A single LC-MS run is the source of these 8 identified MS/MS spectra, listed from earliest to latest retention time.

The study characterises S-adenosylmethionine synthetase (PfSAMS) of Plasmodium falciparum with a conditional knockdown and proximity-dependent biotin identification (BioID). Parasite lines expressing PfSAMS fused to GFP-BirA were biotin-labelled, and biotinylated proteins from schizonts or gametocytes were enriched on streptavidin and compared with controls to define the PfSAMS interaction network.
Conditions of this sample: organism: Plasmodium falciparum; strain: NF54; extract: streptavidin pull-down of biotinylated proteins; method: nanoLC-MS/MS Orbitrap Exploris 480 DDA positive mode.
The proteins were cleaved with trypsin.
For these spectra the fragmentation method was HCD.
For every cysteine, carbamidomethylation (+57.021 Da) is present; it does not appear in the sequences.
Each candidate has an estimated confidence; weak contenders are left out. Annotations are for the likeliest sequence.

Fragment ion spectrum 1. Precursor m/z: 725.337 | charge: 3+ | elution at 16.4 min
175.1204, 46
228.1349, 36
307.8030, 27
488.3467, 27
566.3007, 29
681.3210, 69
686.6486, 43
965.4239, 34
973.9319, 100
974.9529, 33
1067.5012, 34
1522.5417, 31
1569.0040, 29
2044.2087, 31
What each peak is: 175.1204 y1 +R | 566.3007 y4 +EVY | 681.3210 y5 +D | 1067.5012 y8 +EEK | 973.9319 y15 2+ | 228.1349 b2 +VQ | 965.4239 y15-NH3 2+
Top hit: VQTNEKDEYEEKDEVYR 90%
Modifications: none; Calculated mass: 2172.9811 Da; Observed mass: 2172.989 Da; Order taken from the database: V1-Q2, T3-Y9, E10-K12, E14-Y16

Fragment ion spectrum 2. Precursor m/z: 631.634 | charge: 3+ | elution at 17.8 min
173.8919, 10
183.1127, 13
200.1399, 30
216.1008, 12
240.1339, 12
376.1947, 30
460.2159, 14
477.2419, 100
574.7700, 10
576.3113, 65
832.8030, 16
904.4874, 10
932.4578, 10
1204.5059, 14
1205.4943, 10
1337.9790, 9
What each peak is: 376.1947 y4 | 477.2419 y5 +T | 576.3113 y6 +V | 904.4874 y9 +TNI | 1204.5059 b10 | 460.2159 y5-NH3 | 240.1339 b2-H2O
Top hit: EKETENEETNIVTGSGR 90%
Modifications: none; Calculated mass: 1891.8759 Da; Observed mass: 1891.880 Da; Order taken from the database: E1-E8, T9-N10, G14-R17

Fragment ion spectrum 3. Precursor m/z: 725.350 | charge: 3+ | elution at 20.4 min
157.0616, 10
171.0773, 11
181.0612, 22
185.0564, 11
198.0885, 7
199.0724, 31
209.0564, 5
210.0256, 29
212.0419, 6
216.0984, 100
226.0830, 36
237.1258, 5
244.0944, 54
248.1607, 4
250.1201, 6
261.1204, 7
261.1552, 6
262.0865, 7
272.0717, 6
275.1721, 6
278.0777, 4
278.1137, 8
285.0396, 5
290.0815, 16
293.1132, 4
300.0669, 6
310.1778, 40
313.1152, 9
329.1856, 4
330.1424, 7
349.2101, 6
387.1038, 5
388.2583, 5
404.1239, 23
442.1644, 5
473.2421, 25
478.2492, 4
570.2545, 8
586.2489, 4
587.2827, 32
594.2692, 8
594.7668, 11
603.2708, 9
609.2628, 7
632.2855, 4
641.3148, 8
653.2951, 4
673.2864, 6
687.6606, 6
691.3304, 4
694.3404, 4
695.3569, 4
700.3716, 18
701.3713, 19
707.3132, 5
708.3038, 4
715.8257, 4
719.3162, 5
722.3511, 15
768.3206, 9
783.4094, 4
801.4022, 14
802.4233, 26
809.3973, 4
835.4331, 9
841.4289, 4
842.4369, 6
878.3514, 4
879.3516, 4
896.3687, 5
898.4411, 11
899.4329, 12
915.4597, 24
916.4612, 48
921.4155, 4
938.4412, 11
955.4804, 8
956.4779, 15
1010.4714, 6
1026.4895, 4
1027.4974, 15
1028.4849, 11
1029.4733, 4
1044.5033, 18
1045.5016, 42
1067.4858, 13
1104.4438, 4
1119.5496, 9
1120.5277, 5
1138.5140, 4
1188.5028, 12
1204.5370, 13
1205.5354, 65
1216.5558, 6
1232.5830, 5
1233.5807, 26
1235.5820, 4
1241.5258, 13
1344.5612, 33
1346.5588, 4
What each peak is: 261.1552 y2 +NK | 653.2951 y5 +DNY | 768.3206 y6 +D | 783.4094 y13 2+ | 916.4612 y15 2+ +EH | 687.6606 y17 3+ +DN | 609.2628 b5 | 722.3511 b6 +I | 835.4331 b7 +I | 261.1204 y4-NH3 2+ | 695.3569 b12-NH3 2+
Top hit: LDNEHIIIENSKDDNYNK 85%
Modifications: none; Calculated mass: 2173.0287 Da; Observed mass: 2173.028 Da; Order taken from the database: D2-N3, E4-H5, I8-K12, D14-Y16, N17-K18
Apparently also in the isolation window: NECENTLNYYK (2+, m/z 724.31): 244.0944 b2 | 310.1778 y2 | 404.1239 b3 | 473.2421 y3 | 587.2827 y4 | 700.3716 y5 | 915.4597 y7 | 1044.5033 y8 | 1204.5370 y9

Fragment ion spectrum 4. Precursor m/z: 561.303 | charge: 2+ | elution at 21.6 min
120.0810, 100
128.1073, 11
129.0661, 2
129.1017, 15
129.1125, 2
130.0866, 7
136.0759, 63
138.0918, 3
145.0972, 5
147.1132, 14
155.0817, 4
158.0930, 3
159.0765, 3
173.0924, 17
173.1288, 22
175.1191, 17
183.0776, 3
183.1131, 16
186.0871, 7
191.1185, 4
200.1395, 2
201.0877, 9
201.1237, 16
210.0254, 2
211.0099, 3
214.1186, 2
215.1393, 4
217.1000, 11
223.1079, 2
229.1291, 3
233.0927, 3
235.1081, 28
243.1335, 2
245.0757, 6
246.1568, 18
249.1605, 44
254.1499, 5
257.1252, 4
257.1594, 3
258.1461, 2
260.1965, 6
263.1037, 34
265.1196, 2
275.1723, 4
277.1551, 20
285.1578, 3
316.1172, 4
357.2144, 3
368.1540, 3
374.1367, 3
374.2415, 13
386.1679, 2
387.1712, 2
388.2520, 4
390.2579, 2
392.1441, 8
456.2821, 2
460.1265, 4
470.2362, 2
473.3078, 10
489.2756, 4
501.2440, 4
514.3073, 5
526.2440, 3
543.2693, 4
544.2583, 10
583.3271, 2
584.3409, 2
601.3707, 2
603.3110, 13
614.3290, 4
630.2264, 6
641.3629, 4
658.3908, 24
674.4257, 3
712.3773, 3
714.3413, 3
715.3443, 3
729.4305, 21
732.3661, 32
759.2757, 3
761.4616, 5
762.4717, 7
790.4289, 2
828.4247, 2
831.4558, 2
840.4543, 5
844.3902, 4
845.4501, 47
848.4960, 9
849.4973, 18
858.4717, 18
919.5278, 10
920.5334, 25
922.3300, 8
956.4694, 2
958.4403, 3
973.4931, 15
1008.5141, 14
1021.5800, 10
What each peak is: 175.1191 y1 +R | 489.2756 y4 +TNV | 732.3661 y6 +EN | 845.4501 y7 +I | 1008.5141 y8 +Y | 277.1551 b2 +IY | 158.0930 y1-NH3 | 257.1594 y2-NH3 | 715.3443 y6-NH3 | 828.4247 y7-NH3 | 249.1605 a2 | 129.1125 immonium R | 136.0759 immonium Y
Top hit: IYIENTNVR 99%
Modifications: none; Calculated mass: 1120.5877 Da; Observed mass: 1120.591 Da; Order taken from the database: E4-N5, T6-V8
Apparently also in the isolation window: FDEAGQVNLK (2+, m/z 560.79): 147.1132 y1 | 260.1965 y2 | 263.1037 b2 | 374.2415 y3 | 392.1441 b3 | 473.3078 y4 | 601.3707 y5 | 658.3908 y6 | 729.4305 y7 | 858.4717 y8 | 973.4931 y9

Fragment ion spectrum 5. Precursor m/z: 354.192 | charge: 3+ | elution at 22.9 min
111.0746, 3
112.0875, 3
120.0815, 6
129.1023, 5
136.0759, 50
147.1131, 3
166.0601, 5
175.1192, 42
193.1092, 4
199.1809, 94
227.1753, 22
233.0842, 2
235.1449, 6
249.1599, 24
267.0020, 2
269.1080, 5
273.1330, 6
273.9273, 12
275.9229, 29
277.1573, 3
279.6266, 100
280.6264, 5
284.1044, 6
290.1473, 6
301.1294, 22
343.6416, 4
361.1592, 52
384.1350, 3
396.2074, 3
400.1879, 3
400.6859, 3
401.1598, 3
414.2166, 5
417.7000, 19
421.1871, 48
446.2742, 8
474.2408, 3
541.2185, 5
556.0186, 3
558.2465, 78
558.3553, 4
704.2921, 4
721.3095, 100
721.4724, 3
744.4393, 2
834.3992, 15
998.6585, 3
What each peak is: 175.1192 y1 +R | 290.1473 y2 +D | 421.1871 y3 +M | 558.2465 y4 +H | 279.6266 y4 2+ | 721.3095 y5 +Y | 361.1592 y5 2+ | 834.3992 y6 +I | 417.7000 y6 2+ | 474.2408 y7 2+ +I | 227.1753 b2 +II | 541.2185 y4-NH3 | 199.1809 a2 | 249.1599 internal IY-CO | 269.1080 internal HM | 273.1330 internal YH-CO | 277.1573 internal IY | 301.1294 internal YH | 384.1350 internal HMD | 414.2166 internal IYH | 112.0875 immonium R-NH3 | 136.0759 immonium Y
Top hit: IIIYHMDR 99%
Modifications: none; Calculated mass: 1059.5535 Da; Observed mass: 1059.554 Da; Order taken from the database: none

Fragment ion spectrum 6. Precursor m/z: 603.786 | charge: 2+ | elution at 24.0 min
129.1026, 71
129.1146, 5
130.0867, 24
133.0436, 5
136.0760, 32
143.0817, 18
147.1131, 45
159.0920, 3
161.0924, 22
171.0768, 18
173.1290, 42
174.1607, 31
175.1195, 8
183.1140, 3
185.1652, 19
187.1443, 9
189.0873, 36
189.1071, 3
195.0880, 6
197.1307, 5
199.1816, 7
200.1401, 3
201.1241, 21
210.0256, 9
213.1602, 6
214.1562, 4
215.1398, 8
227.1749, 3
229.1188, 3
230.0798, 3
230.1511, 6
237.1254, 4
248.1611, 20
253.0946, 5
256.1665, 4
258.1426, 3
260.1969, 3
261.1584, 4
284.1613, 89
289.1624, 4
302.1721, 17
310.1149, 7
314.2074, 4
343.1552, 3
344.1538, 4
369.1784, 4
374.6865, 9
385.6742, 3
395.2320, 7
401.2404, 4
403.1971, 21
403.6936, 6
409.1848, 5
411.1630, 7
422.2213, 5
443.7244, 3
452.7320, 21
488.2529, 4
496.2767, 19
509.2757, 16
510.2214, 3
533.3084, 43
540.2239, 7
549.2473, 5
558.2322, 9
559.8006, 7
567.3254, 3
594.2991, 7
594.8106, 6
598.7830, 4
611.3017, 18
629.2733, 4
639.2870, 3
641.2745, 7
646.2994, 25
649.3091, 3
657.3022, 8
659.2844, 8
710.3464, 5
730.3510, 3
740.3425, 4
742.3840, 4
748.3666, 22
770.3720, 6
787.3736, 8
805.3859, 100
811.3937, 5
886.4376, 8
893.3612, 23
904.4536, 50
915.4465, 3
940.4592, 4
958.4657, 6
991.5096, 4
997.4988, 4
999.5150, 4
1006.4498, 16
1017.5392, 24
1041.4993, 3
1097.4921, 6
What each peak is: 175.1195 y1 +R | 289.1624 y2 +N | 549.2473 y4 +ME | 646.2994 y5 +P | 893.3612 y7 +SC | 1006.4498 y8 +L | 201.1241 b2 +SI | 314.2074 b3 +L | 401.2404 b4 +S | 629.2733 y5-NH3 | 183.1140 b2-H2O | 173.1290 a2 | 129.1146 immonium R | 133.0436 immonium C(cam)
Top hit: SILSCPMENR 90%
Modifications: only the fixed ones; Calculated mass: 1205.5533 Da; Observed mass: 1205.557 Da; Order taken from the database: S1-I2, M7-E8

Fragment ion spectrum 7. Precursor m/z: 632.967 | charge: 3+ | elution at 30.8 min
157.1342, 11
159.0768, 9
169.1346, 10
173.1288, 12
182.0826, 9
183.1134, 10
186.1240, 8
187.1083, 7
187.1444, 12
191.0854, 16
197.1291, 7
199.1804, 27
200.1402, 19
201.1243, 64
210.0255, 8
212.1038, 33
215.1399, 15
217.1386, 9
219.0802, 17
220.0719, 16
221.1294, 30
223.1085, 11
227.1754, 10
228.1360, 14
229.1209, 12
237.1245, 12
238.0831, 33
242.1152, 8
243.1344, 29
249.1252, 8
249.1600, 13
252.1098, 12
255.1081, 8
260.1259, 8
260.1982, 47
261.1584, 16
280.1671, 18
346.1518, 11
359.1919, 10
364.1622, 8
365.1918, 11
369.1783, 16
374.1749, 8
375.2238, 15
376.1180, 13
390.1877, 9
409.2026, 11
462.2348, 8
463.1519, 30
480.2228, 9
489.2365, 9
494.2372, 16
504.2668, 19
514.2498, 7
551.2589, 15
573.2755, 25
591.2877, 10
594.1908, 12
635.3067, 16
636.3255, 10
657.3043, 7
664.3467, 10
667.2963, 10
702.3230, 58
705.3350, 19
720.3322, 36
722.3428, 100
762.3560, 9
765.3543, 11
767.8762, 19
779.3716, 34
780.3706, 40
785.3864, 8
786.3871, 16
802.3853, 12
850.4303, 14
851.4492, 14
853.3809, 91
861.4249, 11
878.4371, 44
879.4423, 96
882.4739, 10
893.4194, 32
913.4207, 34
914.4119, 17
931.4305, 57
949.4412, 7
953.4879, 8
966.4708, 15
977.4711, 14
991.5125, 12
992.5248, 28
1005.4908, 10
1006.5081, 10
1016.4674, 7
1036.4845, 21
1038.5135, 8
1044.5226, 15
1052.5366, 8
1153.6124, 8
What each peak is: 260.1982 y2 +IK | 375.2238 y3 +D | 504.2668 y4 +E | 635.3067 y5 +M | 722.3428 y6 +S | 853.3809 y7 +M | 966.4708 y8 +I | 364.1622 b3 +EPH | 591.2877 b5 +LN | 720.3322 b6 +E | 409.2026 b7 2+ +P | 931.4305 b8 +N | 1044.5226 b9 +I | 949.4412 y8-NH3 | 346.1518 b3-H2O | 573.2755 b5-H2O | 702.3230 b6-H2O | 913.4207 b8-H2O | 914.4119 b8-NH3 | 514.2498 b9-NH3 2+ | 365.1918 internal HLN | 376.1180 internal MED | 463.1519 internal SMED | 494.2372 internal HLNE
Top hit: EPHLNEPNIMSMEDIK 99%
Modifications: none; Calculated mass: 1895.8757 Da; Observed mass: 1895.879 Da; Order taken from the database: E1-H3, L4-N5, I15-K16

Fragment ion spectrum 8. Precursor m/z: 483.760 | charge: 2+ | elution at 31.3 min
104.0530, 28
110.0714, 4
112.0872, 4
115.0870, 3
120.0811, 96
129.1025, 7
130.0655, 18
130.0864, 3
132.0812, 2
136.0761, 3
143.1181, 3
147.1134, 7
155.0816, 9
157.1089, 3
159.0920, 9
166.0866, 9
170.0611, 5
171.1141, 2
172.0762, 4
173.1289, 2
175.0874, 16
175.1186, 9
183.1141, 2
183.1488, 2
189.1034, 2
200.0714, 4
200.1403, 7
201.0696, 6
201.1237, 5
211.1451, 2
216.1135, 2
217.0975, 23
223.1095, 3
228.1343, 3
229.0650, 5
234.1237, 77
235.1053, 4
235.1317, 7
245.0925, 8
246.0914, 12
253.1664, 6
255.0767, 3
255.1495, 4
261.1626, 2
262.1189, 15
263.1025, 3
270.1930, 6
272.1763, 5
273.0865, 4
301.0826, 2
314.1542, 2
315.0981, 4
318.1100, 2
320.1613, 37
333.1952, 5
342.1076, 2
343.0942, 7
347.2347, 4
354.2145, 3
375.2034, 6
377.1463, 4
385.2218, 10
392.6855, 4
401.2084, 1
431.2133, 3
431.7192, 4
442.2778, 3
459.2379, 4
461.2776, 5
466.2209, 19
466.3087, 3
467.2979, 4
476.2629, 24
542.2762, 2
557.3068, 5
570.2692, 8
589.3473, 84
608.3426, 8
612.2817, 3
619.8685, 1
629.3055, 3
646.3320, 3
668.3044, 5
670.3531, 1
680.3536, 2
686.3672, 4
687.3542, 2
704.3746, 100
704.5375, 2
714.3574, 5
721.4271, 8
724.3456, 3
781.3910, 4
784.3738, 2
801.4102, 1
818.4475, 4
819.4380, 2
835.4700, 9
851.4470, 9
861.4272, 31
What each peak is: 147.1134 y1 +K | 461.2776 y4 +NIS | 608.3426 y5 +F | 721.4271 y6 +L | 835.4700 y7 +N | 246.0914 b2 +MN | 129.1025 y1-H2O | 130.0864 y1-NH3 | 818.4475 y7-NH3 | 229.0650 b2-NH3 | 375.2034 internal NLF | 104.0530 immonium M | 120.0811 immonium F
Top hit: MNLFNISK 99%
Modifications: none; Calculated mass: 965.5004 Da; Observed mass: 965.505 Da; Order taken from the database: N5-S7